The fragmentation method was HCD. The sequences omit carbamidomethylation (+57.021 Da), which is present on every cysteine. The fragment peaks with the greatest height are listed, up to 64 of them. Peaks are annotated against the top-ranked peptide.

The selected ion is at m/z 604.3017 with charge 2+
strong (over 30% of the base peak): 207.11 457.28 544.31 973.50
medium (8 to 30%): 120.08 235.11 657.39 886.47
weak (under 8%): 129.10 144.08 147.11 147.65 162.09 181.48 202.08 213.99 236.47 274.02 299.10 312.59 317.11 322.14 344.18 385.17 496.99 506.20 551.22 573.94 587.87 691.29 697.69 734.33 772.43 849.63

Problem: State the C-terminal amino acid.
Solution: K = lysine.

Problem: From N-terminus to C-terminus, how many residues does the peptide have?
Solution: 11 residues in total.

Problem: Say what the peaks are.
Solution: y1 at 147.11, y4 at 457.28, y5 at 544.31, y6 at 657.39, y7 at 772.43, y8 at 886.47, y9 at 973.50, b2 at 235.11, b3 at 322.14, b5 at 551.22, y1-H2O at 129.10, a2 at 207.11, internal-SN at 202.08, internal-SND-H2O at 299.10, internal-SND at 317.11, Imm-F at 120.08

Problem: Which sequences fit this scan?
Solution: SFSNDISPNVK
Posterior probability: 99%